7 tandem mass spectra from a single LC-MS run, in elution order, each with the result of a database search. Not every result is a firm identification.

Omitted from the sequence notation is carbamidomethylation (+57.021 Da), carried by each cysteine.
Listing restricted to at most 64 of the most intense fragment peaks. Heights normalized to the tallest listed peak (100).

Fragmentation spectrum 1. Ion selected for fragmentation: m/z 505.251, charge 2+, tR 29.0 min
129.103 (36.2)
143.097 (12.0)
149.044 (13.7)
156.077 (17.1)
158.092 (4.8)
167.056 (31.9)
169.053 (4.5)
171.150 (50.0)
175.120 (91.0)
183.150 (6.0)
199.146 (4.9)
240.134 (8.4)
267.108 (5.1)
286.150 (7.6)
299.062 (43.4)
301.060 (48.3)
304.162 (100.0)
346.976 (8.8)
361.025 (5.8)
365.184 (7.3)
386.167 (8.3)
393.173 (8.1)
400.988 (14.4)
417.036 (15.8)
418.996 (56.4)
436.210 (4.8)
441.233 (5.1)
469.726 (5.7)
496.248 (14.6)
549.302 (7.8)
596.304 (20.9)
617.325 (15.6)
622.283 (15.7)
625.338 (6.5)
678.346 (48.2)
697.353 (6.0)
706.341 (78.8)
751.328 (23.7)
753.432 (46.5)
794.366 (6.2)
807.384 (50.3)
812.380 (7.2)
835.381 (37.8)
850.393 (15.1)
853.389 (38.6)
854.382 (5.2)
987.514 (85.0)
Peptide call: AAVEALEER and a sodium ion in place of a proton (+21.982 Da), position not fixed by the fragments
Confidence in the match: low, 60%
Lower-ranked matches: none of these - low, 40%
Peak identities: 175.120 = y(1); 304.162 = y(2); 617.325 = y(5); 469.726 = y(8)^2; 393.173 = b(4); 706.341 = b(7); 835.381 = b(8); 158.092 = y(1)-NH3; 286.150 = y(2)-H2O; 751.328 = y(6)-NH3; 850.393 = y(7)-NH3; 678.346 = a(7); 807.384 = a(8); 496.248 = p-H2O^2

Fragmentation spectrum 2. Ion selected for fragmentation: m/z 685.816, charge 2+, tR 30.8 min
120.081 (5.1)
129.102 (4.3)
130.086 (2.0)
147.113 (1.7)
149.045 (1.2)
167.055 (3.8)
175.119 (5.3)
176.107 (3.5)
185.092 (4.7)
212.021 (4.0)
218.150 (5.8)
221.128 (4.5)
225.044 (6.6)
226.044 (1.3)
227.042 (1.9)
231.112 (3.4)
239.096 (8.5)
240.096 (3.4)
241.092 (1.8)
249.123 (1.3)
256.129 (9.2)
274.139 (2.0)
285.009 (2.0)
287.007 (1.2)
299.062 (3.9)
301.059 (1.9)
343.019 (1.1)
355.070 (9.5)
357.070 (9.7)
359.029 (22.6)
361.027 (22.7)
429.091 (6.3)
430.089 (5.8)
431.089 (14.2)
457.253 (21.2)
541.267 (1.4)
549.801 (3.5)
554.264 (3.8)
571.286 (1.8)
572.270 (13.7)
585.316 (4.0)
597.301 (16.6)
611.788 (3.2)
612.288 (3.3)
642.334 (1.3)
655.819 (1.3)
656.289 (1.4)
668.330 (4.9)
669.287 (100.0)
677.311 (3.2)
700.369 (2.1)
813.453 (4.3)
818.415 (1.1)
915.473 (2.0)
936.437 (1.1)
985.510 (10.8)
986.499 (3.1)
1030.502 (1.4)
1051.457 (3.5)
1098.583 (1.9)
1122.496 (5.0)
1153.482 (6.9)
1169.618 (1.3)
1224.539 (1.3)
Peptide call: FTADVQAEGPDAK + a sodium ion in place of a proton (+21.982 Da) (site open)
Confidence in the match: low, 40%
Lower-ranked matches: none of these - low, 60%
Peak identities: 147.113 = y(1); 218.150 = y(2); 936.437 = y(9); 1051.457 = y(10); 1122.496 = y(11); 612.288 = y(12)^2; 249.123 = b(2); 1153.482 = b(11); 1224.539 = b(12); 129.102 = y(1)-H2O; 130.086 = y(1)-NH3; 231.112 = b(2)-H2O; 221.128 = a(2); 677.311 = p-NH3^2; 120.081 = immonium F

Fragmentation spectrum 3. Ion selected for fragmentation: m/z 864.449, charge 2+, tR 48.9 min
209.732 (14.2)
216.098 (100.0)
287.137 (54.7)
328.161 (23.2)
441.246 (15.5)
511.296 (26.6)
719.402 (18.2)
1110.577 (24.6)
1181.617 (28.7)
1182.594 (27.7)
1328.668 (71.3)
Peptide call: NTALFADYIAHHGVAK
Confidence in the match: high, 90%
Protein: Iron compound ABC transporter, periplasmic iron compound-binding protein, hypothetical (BruAb2_0530, Q578I6) | Peptide ends: one end was not made by the enzyme
Peak identities: 511.296 = y(5); 719.402 = y(7); 1110.577 = y(10); 1181.617 = y(11); 1328.668 = y(12); 216.098 = b(2); 287.137 = b(3)

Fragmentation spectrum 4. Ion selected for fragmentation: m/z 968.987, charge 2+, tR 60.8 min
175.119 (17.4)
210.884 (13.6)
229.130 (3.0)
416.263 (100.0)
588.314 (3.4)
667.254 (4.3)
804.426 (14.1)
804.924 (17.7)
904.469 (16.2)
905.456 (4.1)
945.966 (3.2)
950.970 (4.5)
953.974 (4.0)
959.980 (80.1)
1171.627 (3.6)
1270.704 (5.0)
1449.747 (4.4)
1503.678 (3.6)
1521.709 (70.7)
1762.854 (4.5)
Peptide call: unidentified

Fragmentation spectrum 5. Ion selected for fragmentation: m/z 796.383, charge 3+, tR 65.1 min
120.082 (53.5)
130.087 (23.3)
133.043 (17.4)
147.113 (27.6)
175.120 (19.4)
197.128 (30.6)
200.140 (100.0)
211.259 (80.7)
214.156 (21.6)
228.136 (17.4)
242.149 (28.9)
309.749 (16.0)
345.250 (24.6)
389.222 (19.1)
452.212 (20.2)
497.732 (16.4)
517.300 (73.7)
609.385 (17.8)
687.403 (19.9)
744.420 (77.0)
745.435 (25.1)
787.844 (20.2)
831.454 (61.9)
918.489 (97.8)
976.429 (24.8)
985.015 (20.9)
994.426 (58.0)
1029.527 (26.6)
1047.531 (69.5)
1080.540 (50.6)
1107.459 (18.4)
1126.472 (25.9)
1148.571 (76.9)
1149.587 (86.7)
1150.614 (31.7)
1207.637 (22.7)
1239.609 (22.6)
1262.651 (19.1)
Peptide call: QLFTSGECAMLTESSGGLGDVVK at M+1
Confidence in the match: very high, 99%
Protein: sn-glycerol-3-phosphate-binding periplasmic protein UgpB (ugpB, Q578E6)
Peak identities: 147.113 = y(1); 345.250 = y(3); 517.300 = y(5); 687.403 = y(7); 744.420 = y(8); 831.454 = y(9); 918.489 = y(10); 1047.531 = y(11); 1148.571 = y(12); 242.149 = b(2); 389.222 = b(3); 994.426 = b(9); 130.087 = y(1)-NH3; 1029.527 = y(11)-H2O; 976.429 = b(9)-H2O; 1107.459 = b(10)-H2O; 214.156 = a(2); 228.136 = internal GGL; 120.082 = immonium F; 133.043 = immonium C(cam)

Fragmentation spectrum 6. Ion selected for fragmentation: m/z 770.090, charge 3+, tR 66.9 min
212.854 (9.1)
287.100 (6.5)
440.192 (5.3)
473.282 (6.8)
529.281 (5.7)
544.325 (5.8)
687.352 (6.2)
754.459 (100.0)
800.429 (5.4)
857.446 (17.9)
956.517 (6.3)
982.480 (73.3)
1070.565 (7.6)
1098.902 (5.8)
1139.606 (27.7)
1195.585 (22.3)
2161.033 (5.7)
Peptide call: IPFSGQGLGVNVN[Deamidated]GNVPLALANR
Confidence in the match: moderate, 75%
Lower-ranked matches: IPFSGQGLGVNVNGN[Deamidated]VPLALANR - very low, 15%
Protein: Translocation and assembly module TamB C-terminal domain-containing protein (BruAb1_0049, Q57FW7)
Peak identities (best match): 473.282 = y(4); 544.325 = y(5); 754.459 = y(7); 1139.606 = y(11); 687.352 = b(7); 800.429 = b(8); 857.446 = b(9); 956.517 = b(10); 1070.565 = b(11); 287.100 = internal N[Deamidated]GN

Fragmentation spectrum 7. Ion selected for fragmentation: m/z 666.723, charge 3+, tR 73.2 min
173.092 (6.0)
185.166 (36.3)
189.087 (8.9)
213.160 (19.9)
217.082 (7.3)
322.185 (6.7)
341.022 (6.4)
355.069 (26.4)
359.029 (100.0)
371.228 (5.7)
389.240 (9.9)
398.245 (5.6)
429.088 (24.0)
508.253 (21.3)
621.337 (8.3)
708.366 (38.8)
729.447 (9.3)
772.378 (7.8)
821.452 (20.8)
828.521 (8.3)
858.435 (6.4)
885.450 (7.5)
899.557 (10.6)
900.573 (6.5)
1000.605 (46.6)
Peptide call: IVTADSGQLLTAVNLIEIK
Confidence in the match: high, 90%
Protein: Invasion associated locus B family protein (BruAb2_0649, Q577X4) | Peptide ends: one end was not made by the enzyme
Peak identities: 389.240 = y(3); 729.447 = y(6); 828.521 = y(7); 899.557 = y(8); 1000.605 = y(9); 213.160 = b(2); 772.378 = b(8); 371.228 = y(3)-H2O; 185.166 = a(2)

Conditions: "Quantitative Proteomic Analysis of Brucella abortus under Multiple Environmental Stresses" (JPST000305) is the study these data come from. Organism(s): Brucella abortus. Experimental condition: strain: 104-M; material: cells. Peptides were generated by digestion with trypsin. Acquired on Q Exactive.